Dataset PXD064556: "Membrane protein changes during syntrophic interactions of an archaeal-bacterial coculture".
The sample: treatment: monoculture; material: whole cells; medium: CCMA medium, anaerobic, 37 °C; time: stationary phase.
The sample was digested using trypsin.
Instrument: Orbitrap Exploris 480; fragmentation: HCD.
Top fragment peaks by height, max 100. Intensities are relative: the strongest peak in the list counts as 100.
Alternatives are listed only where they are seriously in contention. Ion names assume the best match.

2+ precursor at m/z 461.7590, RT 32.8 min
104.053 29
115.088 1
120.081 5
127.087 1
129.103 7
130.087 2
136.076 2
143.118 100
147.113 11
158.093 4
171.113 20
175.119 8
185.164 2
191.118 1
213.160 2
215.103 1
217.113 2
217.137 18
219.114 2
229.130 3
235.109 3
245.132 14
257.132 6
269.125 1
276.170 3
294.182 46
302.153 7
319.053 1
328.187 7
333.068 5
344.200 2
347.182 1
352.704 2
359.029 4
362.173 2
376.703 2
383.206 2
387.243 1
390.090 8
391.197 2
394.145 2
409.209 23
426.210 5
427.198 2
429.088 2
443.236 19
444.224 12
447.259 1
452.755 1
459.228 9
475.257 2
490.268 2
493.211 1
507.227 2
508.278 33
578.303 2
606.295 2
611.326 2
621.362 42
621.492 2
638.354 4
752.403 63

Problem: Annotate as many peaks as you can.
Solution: 147.113 [y1] | 294.182 [y2] | 409.209 [y3] | 508.278 [y4] | 621.362 [y5] | 752.403 [y6] | 376.703 [y6++] | 171.113 [b2] | 302.153 [b3] | 129.103 [y1-H2O] | 130.087 [y1-NH3] | 276.170 [y2-H2O] | 391.197 [y3-H2O] | 490.268 [y4-H2O] | 611.326 [b6-H2O] | 143.118 [a2] | 452.755 [p-H2O++] | 185.164 [int(LV-CO)] | 213.160 [int(LV)] | 215.103 [int(VD)] | 217.137 [int(IM-CO)] | 245.132 [int(IM)] | 328.187 [int(LVD)] | 344.200 [int(MLV)] | 362.173 [int(VDF)] | 459.228 [int(MLVD)] | 475.257 [int(LVDF)] | 104.053 [M immonium] | 120.081 [F immonium]

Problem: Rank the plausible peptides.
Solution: GIMLVDFK (high)